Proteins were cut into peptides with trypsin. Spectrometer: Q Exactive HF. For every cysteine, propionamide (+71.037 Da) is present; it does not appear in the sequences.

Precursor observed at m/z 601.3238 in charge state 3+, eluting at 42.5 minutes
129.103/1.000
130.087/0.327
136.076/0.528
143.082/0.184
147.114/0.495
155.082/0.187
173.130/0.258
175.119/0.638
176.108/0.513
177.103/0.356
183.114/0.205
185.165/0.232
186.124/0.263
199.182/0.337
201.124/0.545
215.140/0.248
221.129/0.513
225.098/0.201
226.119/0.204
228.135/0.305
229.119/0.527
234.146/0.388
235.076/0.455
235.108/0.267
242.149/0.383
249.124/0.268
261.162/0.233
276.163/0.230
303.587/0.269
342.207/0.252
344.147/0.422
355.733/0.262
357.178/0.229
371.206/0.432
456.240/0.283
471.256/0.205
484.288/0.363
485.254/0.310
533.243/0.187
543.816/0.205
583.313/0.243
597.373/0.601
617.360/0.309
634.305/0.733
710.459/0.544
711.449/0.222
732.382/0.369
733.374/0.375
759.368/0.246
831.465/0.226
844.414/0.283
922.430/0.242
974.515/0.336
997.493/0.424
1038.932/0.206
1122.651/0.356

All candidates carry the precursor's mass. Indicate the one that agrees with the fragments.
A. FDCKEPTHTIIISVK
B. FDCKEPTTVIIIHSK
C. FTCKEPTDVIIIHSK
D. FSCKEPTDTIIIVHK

Option C: FTCKEPTDVIIIHSK.

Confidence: almost certain, 99%
Matched peaks: 129.103 y1-H2O; 597.373 y5; 710.459 y6; 221.129 a2; 147.114 y1; 371.206 y3; 234.146 y2; 484.288 y4; 177.103 y3-H2O 2+; 1122.651 y10; 130.087 y1-NH3; 249.124 b2; 355.733 y6 2+; 533.243 int TCKE